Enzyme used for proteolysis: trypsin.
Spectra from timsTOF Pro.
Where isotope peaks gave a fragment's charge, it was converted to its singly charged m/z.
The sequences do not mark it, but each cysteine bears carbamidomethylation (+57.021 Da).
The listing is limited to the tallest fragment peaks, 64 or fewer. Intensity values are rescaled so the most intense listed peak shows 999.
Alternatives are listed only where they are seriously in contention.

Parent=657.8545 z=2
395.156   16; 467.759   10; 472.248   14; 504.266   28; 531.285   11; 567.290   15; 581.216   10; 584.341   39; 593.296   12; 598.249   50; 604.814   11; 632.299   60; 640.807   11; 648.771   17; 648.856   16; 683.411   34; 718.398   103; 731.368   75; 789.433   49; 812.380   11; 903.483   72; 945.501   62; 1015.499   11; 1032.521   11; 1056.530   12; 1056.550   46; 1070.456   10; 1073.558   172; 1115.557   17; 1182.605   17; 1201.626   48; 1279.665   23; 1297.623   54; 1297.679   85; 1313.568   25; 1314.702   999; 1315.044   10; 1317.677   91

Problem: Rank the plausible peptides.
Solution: LQQK[+86.0368]VDDLNR 0.90

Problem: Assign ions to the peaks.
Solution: 632.299 -> y5, 731.368 -> y6, 945.501 -> y7, 1073.558 -> y8, 1201.626 -> y9, 584.341 -> b4, 683.411 -> b5, 1056.530 -> y8-NH3, 648.856 -> prec-H2O++, 1314.702 -> prec

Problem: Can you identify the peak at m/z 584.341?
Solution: You are looking at b4 at m/z 584.341, which corresponds to the first 4 residues (LQQK), charge 1+.

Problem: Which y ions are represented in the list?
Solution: y5, y6, y7, y8 and y9.